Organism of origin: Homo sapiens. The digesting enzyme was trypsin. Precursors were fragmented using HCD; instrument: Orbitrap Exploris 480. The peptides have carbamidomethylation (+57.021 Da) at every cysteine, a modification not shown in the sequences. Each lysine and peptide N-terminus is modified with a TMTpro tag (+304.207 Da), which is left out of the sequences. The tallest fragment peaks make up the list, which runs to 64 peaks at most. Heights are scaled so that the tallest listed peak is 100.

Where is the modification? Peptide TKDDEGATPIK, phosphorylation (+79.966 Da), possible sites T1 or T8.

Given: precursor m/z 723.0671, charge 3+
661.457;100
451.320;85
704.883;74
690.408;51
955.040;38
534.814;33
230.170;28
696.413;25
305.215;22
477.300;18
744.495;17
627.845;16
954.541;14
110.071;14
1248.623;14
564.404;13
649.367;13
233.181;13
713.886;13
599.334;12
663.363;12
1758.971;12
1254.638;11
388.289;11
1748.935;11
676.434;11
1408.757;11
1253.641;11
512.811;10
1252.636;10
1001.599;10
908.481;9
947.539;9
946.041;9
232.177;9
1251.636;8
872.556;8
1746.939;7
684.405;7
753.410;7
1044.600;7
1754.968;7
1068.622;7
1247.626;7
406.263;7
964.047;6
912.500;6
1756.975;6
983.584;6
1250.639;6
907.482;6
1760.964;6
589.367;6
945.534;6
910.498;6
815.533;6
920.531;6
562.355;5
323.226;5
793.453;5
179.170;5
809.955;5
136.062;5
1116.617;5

The fragment evidence, b3++ at 477.300, b4++ at 534.814 and b6++ at 627.845, agrees with T8 but not with T1. The modification is on T8: TKDDEGAT[Phospho]PIK.

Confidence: confident, 99%
Interpreted peaks:
m/z 305.22: whole tag
m/z 406.26: b1
m/z 451.32: y1
m/z 477.30: b3++
m/z 534.81: b4++
m/z 564.40: y2
m/z 599.33: b5++
m/z 627.85: b6++
m/z 661.46: y3
m/z 663.36: b7++
m/z 690.41: precursor-H3PO4+++
m/z 704.88: b8-H3PO4++
m/z 744.50: y4-H3PO4
m/z 753.41: b9-H3PO4++
m/z 809.96: b10-H3PO4++
m/z 815.53: y5-H3PO4
m/z 872.56: y6-H3PO4
m/z 1001.60: y7-H3PO4
m/z 1068.62: b4
m/z 1116.62: y8-H3PO4
m/z 1408.76: b8-H3PO4